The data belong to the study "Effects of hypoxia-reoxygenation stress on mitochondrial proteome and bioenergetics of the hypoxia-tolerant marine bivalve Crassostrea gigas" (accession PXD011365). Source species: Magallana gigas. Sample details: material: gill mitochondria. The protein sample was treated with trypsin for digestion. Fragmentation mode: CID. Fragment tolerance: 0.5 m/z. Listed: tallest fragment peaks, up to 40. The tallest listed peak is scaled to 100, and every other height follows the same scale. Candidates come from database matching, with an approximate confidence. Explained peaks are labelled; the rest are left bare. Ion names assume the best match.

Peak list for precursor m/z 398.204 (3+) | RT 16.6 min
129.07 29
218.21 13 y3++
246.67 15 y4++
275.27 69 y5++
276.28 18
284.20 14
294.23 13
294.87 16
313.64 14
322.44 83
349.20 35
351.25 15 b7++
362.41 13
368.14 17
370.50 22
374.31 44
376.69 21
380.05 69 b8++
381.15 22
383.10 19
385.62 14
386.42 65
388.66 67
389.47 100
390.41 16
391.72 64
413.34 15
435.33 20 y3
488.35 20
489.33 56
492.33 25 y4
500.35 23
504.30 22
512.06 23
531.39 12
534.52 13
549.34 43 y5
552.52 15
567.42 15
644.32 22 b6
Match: AKIDSEGGLM(ox)R
Est. probability: 98%
Modifications: oxidation on M10 | Molecular formula: C48H85N15O18S | Calculated monoisotopic mass: 1191.5918 Da | Explained intensity: 24% | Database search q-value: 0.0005 | Precursor neutral mass: 1191.590 Da